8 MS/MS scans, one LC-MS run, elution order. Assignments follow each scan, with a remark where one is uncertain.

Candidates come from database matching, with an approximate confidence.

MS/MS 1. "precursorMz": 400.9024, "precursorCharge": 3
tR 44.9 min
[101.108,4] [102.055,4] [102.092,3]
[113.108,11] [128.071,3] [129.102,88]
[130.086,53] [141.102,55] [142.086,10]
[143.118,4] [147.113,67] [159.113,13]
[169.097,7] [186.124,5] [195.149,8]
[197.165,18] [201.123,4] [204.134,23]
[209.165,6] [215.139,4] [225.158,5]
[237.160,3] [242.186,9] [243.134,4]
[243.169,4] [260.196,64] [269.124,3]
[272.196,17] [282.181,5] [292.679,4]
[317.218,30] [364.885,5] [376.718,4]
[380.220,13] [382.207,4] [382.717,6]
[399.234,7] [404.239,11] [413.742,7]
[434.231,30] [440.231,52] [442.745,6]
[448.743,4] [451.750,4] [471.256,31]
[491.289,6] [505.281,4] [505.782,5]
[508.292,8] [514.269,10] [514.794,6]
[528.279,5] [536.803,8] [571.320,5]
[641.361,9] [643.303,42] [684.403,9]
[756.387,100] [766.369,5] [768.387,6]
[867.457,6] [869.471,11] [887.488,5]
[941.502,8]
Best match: K[+57.0215]LERLEDLK
ID confidence: 45%
Other possibilities: [+57.0215]-KLERLEDLK [30%]
Matched peaks for the first candidate:
y1-H2O: 129.10
y1: 147.11
y2: 260.20
b2-H2O++: 141.10
y1-NH3: 130.09
b7++: 471.26
y2-H2O: 242.19
y8++: 508.29
b7: 941.50
int LER: 399.23
b6++: 413.74
y7-H2O++: 442.75
b2-NH3: 282.18
int ERLE: 528.28
imm E: 102.06
b4++: 292.68
y2-NH3: 243.17
imm K: 101.11
y7++: 451.75

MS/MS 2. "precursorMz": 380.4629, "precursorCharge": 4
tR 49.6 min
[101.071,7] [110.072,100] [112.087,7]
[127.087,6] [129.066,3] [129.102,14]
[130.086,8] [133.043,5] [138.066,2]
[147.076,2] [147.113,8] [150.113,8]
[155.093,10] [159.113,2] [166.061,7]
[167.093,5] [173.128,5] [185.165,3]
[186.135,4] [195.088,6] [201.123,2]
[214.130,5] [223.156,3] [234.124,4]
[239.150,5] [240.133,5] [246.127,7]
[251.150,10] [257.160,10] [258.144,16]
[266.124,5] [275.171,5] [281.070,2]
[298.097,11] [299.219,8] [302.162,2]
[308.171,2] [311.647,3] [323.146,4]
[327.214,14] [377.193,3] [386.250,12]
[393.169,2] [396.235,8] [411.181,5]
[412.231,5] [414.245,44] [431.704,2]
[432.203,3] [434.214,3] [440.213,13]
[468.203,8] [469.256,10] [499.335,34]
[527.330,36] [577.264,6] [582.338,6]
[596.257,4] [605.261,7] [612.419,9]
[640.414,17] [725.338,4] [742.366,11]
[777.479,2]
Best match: [+57.0215]-RLSIIHC[+57.0215]LGHQK
ID confidence: 85%
Matched peaks:
imm H: 110.07
b3: 414.25
b4: 527.33
a4: 499.34
b5: 640.41
y2-NH3: 258.14
y1-H2O: 129.10
b2: 327.21
y7++: 440.21
a3: 386.25
int HC[+57.0215]: 298.10
y6: 742.37
int IH: 251.15
y2-H2O: 257.16
y4: 469.26
a5: 612.42
b3-H2O: 396.24
a2: 299.22
y1: 147.11
y1-NH3: 130.09
int HC[+57.0215]LG: 468.20
imm Q: 101.07
imm R-NH3: 112.09
int GH: 195.09
y5: 582.34
b1: 214.13
int HQ: 266.12
y2: 275.17
int IHC[+57.0215]: 411.18
int GH-CO: 167.09
y3: 412.23
int LS-CO: 173.13
imm C(cam): 133.04
a1: 186.14
y6-NH3: 725.34
int GHQ: 323.15
int IH-CO: 223.16
b6: 777.48
int LS: 201.12
int LGH: 308.17
y7-NH3++: 431.70

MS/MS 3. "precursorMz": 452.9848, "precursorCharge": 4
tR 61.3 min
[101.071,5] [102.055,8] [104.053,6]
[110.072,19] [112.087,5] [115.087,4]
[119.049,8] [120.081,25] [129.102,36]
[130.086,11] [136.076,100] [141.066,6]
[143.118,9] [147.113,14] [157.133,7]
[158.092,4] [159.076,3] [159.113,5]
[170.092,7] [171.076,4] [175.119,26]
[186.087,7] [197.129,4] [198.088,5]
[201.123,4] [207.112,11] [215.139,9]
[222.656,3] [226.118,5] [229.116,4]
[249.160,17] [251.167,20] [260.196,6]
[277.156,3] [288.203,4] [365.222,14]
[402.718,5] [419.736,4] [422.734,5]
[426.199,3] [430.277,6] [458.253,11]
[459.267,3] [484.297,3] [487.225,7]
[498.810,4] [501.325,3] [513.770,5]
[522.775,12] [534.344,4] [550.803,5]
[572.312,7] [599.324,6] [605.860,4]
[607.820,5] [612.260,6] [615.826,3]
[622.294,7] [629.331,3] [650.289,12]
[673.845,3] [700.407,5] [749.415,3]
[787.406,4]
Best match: YLANMNYVHRDLAAR with an M+2 precursor
ID confidence: 75%
Matched peaks:
imm Y: 136.08
y1: 175.12
imm H: 110.07
a2: 249.16
y4: 430.28
imm M: 104.05
y10++: 607.82
y9++: 550.80
imm R-NH3: 112.09
y7++: 419.74
y1-NH3: 158.09
b2: 277.16

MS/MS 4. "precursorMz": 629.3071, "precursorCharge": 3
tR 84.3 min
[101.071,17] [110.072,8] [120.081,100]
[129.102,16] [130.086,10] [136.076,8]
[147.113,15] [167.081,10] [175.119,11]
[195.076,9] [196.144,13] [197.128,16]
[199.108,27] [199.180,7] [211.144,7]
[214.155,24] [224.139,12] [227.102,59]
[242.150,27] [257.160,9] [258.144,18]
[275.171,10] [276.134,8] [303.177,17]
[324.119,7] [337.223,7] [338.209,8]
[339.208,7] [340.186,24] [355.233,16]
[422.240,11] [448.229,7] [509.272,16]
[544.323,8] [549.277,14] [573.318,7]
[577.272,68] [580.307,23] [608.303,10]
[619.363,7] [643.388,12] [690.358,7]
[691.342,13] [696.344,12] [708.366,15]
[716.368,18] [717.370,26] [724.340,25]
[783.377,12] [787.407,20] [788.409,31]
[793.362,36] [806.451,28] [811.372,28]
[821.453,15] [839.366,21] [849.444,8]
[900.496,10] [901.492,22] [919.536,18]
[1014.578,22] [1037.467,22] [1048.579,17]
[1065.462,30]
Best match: none found

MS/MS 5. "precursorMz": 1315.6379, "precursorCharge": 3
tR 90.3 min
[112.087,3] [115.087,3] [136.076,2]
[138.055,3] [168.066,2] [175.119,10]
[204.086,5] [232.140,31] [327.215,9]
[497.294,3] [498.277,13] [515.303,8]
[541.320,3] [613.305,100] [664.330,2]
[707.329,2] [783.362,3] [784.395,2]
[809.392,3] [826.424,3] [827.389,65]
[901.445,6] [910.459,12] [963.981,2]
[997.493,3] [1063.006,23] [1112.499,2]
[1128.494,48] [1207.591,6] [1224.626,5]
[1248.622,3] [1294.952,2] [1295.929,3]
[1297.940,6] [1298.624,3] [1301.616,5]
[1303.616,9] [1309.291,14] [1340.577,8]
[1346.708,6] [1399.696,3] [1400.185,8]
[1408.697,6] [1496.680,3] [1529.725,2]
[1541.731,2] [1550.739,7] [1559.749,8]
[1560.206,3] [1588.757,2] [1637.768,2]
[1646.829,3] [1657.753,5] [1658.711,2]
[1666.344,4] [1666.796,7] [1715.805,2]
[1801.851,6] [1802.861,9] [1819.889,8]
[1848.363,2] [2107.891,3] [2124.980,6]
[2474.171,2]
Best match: AVRGNDGRPTQLPNEVN[+0.9840]AAFPLERPDWDYTTTEGR with an M+1 precursor
ID confidence: 90%
Matched peaks:
b6: 613.31
y7: 827.39
y9: 1128.49
y2: 232.14
y18++: 1063.01
p-H2O+++: 1309.29
b5: 498.28
b17++: 910.46
y1: 175.12
b17-NH3: 1802.86
b3: 327.22
b17: 1819.89
y11: 1340.58
y27++: 1559.75
b26-NH3++: 1400.19
b28-NH3++: 1550.74
b17-H2O++: 901.45
b26++: 1408.70
y18: 2124.98
b23++: 1224.63
y12: 1496.68
b8-NH3: 809.39
b26-H2O++: 1399.70
b8: 826.42
b12-NH3: 1248.62
imm R-NH3: 112.09
y6: 664.33
y28++: 1637.77
b33-NH3++: 1848.36
b15-NH3: 1588.76
imm Y: 136.08

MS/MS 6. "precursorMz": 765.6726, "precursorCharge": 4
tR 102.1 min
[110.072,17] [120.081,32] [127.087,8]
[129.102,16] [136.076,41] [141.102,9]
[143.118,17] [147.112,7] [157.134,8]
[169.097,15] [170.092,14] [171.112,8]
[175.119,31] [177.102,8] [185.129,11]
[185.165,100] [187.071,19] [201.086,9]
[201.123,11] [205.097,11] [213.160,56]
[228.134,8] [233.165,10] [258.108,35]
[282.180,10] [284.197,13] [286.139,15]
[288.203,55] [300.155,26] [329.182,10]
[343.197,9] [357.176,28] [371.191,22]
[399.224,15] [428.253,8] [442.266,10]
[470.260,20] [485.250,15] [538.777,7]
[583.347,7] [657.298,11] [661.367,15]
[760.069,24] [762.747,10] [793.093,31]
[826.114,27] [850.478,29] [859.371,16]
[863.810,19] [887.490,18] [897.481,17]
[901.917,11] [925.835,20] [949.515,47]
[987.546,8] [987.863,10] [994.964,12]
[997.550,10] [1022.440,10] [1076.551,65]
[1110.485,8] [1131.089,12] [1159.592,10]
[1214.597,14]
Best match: VLADALVVGPSSRPPPGLSLREGEPFELR with an M+1 precursor
ID confidence: 90%
Matched peaks:
a2: 185.17
b2: 213.16
y2: 288.20
y27+++: 949.52
int ADA: 258.11
imm F: 120.08
y22+++: 793.09
y1: 175.12
y23+++: 826.11
int LAD: 300.16
y21+++: 760.07
int LADA: 371.19
b5: 470.26
y26+++: 925.84
int AD: 187.07
y24+++: 863.81
y25+++: 887.49
int GL-CO: 143.12
y16++: 897.48
b4: 399.22
y5: 661.37
b3: 284.20
y21-NH3++: 1131.09
int LS: 201.12
int LA: 185.13
a5: 442.27
int GL: 171.11
int LA-CO: 157.13
b6: 583.35

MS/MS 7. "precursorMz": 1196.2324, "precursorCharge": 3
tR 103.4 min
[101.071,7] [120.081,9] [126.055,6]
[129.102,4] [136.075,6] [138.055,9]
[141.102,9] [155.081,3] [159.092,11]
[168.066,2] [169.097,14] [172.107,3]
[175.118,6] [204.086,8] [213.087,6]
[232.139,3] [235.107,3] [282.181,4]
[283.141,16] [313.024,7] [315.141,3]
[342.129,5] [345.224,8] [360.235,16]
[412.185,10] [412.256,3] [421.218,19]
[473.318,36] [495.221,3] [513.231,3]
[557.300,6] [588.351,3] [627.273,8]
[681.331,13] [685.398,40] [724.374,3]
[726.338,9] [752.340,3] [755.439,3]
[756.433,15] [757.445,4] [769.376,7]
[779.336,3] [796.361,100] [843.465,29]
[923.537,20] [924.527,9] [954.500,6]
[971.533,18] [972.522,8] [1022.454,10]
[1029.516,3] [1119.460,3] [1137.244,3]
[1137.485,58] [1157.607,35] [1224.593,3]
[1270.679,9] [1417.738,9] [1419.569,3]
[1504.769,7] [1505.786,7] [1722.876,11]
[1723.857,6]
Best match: RYTPYDPEDPGQETNVSMSFIWQSAPDIGRK with an M+2 precursor
ID confidence: 99%
Matched peaks:
b6: 796.36
b9: 1137.49
y6: 685.40
y4: 473.32
y10: 1157.61
y8: 843.47
b3: 421.22
y9: 971.53
y3: 360.24
int PGQ: 283.14
y7: 756.43
int AP: 169.10
b5: 681.33
imm W: 159.09
y15: 1722.88
int PGQE: 412.19
b8: 1022.45
y12: 1417.74
imm F: 120.08
y11: 1270.68
int AP-CO: 141.10
int PGQETN: 627.27
y13: 1504.77
imm Q: 101.07
int DP: 213.09
imm Y: 136.08
y9-NH3: 954.50
int DPE: 342.13
y1-H2O: 129.10
int PGQET: 513.23
y22++: 1224.59
b6-NH3: 779.34
b9-H2O: 1119.46
int PG: 155.08
y3-NH3++: 172.11
y5: 588.35
int SF: 235.11

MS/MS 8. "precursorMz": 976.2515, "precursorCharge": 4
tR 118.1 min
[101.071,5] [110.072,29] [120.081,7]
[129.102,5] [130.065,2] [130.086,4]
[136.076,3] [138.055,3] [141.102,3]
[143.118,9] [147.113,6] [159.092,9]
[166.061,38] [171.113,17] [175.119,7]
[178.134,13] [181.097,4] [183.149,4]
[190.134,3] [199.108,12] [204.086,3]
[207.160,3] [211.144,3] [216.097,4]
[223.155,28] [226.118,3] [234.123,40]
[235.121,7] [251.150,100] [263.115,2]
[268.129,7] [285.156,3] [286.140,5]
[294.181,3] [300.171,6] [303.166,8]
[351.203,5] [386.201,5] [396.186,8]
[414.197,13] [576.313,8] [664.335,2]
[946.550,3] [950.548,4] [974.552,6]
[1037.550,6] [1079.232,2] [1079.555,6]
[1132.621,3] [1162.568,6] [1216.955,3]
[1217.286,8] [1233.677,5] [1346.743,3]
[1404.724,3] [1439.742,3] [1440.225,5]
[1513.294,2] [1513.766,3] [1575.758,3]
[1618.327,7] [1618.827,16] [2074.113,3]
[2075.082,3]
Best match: LHPTSQPLFAFEWRDPGMGISGQLTWTRLPQGFK with an M+3 precursor
ID confidence: 85%
Matched peaks:
b2: 251.15
imm H: 110.07
a2: 223.16
int GI: 171.11
y28++ M+1: 1618.83
int PTSQ: 414.20
int PT: 199.11
imm W: 159.09
int GI-CO: 143.12
y32+++ M+1: 1217.29
y5: 576.31
int PTS-H2O: 268.13
imm F: 120.08
int HP: 235.12
y28++: 1618.33
y19++: 1037.55
y1: 147.11
y1-H2O: 129.10
y10: 1233.68
y3: 351.20
int ISGQ: 386.20
imm Q: 101.07
int PTS: 286.14
int SQ: 216.10
int PL-CO: 183.15
y1-NH3: 130.09
int PT-H2O: 181.10
int QP: 226.12
int PL: 211.14
y9: 1132.62
y2: 294.18
y19: 2074.11
y32+++: 1216.96
y8: 946.55
y25++: 1439.74
y11: 1346.74
y28+++: 1079.23
b6: 664.34

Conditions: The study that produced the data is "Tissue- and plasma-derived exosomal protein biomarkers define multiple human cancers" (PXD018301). The study covers Homo sapiens and Mus musculus. Sample details: strain: Pan02 (pancreatic cancer cell line); material: exosomes from cell culture supernatant; extract: sequential ultracentrifugation, tryptic digest. Proteolysis: trypsin. Tandem mass spectra were obtained by HCD.